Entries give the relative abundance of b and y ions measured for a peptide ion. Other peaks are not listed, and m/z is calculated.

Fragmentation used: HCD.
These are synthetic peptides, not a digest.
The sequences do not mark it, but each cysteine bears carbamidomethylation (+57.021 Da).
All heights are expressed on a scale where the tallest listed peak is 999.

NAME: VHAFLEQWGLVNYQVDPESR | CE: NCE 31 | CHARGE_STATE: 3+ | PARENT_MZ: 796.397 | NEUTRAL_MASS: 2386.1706
|peak_mz|Rel. Int.|annotation|
|---|---|---|
|237.135|199|b2|
|262.151|99|y2|
|308.172|69|b3|
|349.187|66|b6^2+|
|391.194|27|y3|
|413.216|36|b7^2+|
|455.240|71|b4|
|488.246|999|y4|
|568.324|85|b5|
|591.309|29|b10^2+|
|603.273|366|y5|
|697.367|272|b6|
|702.342|407|y6|
|825.425|147|b7|
|830.400|179|y7|
|966.976|29|y16^2+|
|993.464|303|y8|
|1011.505|118|b8|
|1068.526|172|b9|
|1107.506|221|y9|
|1181.610|169|b10|
|1206.575|13|y10|
|1280.679|18|b11|
|1394.722|19|b12|

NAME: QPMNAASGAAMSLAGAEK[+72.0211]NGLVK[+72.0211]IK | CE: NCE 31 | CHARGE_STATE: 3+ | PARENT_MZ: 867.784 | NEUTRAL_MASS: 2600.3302
|peak_mz|Rel. Int.|annotation|
|---|---|---|
|147.113|839|y1|
|226.119|77|b2|
|260.197|243|y2|
|422.269|28|y7^2+|
|460.313|999|y3|
|471.202|30|b4|
|522.327|62|y8^2+|
|559.381|294|y4|
|586.848|33|y9^2+|
|613.276|318|b6|
|672.465|60|y5|
|700.308|186|b7|
|729.487|350|y6|
|757.330|132|b8|
|786.454|71|y14^2+|
|828.367|581|b9|
|843.530|546|y7|
|899.404|446|b10|
|965.443|14|b20^2+|
|1030.444|62|b11|
|1043.646|344|y8|
|1117.476|82|b12|
|1172.688|148|y9|
|1188.617|12|y23^2+|
|1230.561|101|b13|
|1243.726|43|y10|
|1300.747|574|y11|
|1358.619|9|b15|
|1371.784|251|y12|
|1429.656|9|b16|
|1558.699|18|b17|
|1571.900|65|y14|
|1758.815|11|b18|

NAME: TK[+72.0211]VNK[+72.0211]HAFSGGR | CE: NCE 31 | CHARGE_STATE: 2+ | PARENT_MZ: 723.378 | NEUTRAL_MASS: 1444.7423
|peak_mz|Rel. Int.|annotation|
|---|---|---|
|175.119|143|y1|
|232.140|46|y2|
|289.162|129|y3|
|302.171|999|b2|
|366.183|57|y7^2+|
|376.194|309|y4|
|401.239|319|b3|
|426.732|2|b6^2+|
|466.241|51|y8^2+|
|515.282|86|b4|
|523.262|437|y5|
|572.797|395|y10^2+|
|594.299|515|y6|
|672.855|144|y11^2+|
|731.358|719|y7|
|852.457|126|b6|
|923.495|108|b7|
|931.474|246|y8|
|1045.517|638|y9|
|1070.563|62|b8|
|1144.586|510|y10|
|1157.595|17|b9|
|1271.638|6|b11|

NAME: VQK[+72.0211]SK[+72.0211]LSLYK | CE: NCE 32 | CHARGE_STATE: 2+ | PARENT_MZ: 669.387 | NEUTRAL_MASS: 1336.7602
|peak_mz|Rel. Int.|annotation|
|---|---|---|
|147.113|550|y1|
|228.134|999|b2|
|310.176|453|y2|
|423.260|229|y3|
|428.250|355|b3|
|510.292|462|y4|
|514.803|17|b8^2+|
|515.282|103|b4|
|555.824|43|y8^2+|
|619.853|121|y9^2+|
|623.376|298|y5|
|715.398|35|b5|
|823.492|167|y6|
|910.524|908|y7|
|915.515|5|b7|
|1110.641|989|y8|

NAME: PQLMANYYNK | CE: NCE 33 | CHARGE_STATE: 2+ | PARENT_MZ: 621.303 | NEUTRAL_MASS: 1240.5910
|peak_mz|Rel. Int.|annotation|
|---|---|---|
|147.113|168|y1|
|226.119|999|b2|
|261.156|287|y2|
|339.203|347|b3|
|424.219|220|y3|
|452.205|45|y7^2+|
|470.243|59|b4|
|541.280|38|b5|
|587.282|152|y4|
|655.323|104|b6|
|701.325|135|y5|
|772.362|224|y6|
|818.387|79|b7|
|903.403|318|y7|
|1016.487|495|y8|
|1144.546|151|y9|

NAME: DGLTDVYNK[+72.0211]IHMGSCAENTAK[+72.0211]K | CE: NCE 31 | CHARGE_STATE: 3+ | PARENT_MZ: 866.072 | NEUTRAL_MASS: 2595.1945
|peak_mz|Rel. Int.|annotation|
|---|---|---|
|147.113|356|y1|
|173.056|374|b2|
|286.140|999|b3|
|347.229|490|y2|
|387.187|611|b4|
|418.266|287|y3|
|502.214|333|b5|
|519.314|104|y4|
|540.753|5|y9^2+|
|596.298|12|b10^2+|
|601.283|213|b6|
|633.357|264|y5|
|634.784|62|y11^2+|
|764.346|45|b7|
|802.375|21|b14^2+|
|833.436|197|y7|
|859.914|3|y14^2+|
|878.389|12|b8|
|1048.001|35|y17^2+|
|1078.505|84|b9|
|1080.499|3|y9|
|1125.494|158|b20^2+|
|1137.521|93|y10|
|1241.091|32|y21^2+|
|1268.561|10|y11|
|1328.648|13|b11|
|1459.689|26|b12|
|1518.704|11|y13|

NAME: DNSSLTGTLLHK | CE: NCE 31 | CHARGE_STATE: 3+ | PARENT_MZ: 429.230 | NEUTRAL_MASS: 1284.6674
|peak_mz|Rel. Int.|annotation|
|---|---|---|
|147.113|447|y1|
|230.077|493|b2|
|255.674|75|y4^2+|
|284.172|566|y2|
|306.197|170|y5^2+|
|334.708|415|y6^2+|
|385.232|770|y7^2+|
|397.256|405|y3|
|404.141|10|b4|
|441.774|294|y8^2+|
|485.290|171|y9^2+|
|510.340|304|y4|
|528.806|307|y10^2+|
|585.828|71|y11^2+|
|611.388|247|y5|
|668.409|999|y6|
|675.294|14|b7|
|769.457|835|y7|
|882.541|161|y8|
|969.573|12|y9|

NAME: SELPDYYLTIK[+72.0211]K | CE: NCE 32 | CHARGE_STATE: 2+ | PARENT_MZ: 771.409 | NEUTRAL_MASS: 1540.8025
|peak_mz|Rel. Int.|annotation|
|---|---|---|
|147.113|180|y1|
|217.082|999|b2|
|330.166|141|b3|
|347.229|252|y2|
|427.219|14|b4|
|460.313|84|y3|
|558.303|4|y8^2+|
|561.361|137|y4|
|606.829|290|y9^2+|
|663.371|70|y10^2+|
|674.445|98|y5|
|698.356|18|b11^2+|
|837.508|102|y6|
|868.372|22|b7|
|1000.571|92|y7|
|1115.598|132|y8|
|1212.651|340|y9|
|1325.735|13|y10|

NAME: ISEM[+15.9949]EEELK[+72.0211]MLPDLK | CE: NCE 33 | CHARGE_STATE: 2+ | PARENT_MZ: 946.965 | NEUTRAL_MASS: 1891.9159
|peak_mz|Rel. Int.|annotation|
|---|---|---|
|147.113|155|y1|
|201.123|72|b2|
|260.197|437|y2|
|330.166|71|b3|
|375.224|49|y3|
|472.277|999|y4|
|585.361|233|y5|
|606.244|51|b5|
|716.401|187|y6|
|864.329|106|b7|
|916.517|210|y7|
|977.413|59|b8|
|1029.601|131|y8|
|1158.644|147|y9|
|1287.687|115|y10|
|1416.729|88|y11|

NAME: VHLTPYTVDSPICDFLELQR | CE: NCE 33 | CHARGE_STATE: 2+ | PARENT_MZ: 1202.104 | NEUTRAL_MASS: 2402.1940
|peak_mz|Rel. Int.|annotation|
|---|---|---|
|175.119|102|y1|
|237.135|999|b2|
|303.178|38|y2|
|350.219|651|b3|
|416.262|82|y3|
|451.266|255|b4|
|545.304|71|y4|
|658.388|31|y5|
|711.382|13|b6|
|805.457|252|y6|
|812.430|16|b7|
|911.499|11|b8|
|920.484|30|y7|
|1026.526|14|b9|
|1080.514|44|y8|
|1113.557|17|b10|
|1152.570|9|y19^2+|
|1193.598|61|y9|
|1290.651|186|y10|
|1377.683|417|y11|
|1492.710|180|y12|
|1591.778|73|y13|
|1692.826|75|y14|
|1855.890|27|y15|
|1952.942|307|y16|

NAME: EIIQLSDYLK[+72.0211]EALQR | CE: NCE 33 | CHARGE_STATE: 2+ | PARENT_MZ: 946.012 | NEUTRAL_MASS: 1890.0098
|peak_mz|Rel. Int.|annotation|
|---|---|---|
|175.119|170|y1|
|243.134|482|b2|
|303.178|109|y2|
|356.218|116|b3|
|416.262|135|y3|
|484.277|145|b4|
|487.299|236|y4|
|597.361|56|b5|
|616.341|250|y5|
|799.420|20|b7|
|816.457|346|y6|
|929.541|231|y7|
|962.483|24|b8|
|1075.567|14|b9|
|1092.605|356|y8|
|1207.632|315|y9|
|1275.683|7|b10|
|1294.664|999|y10|
|1407.748|547|y11|
|1535.806|190|y12|
|1648.891|63|y13|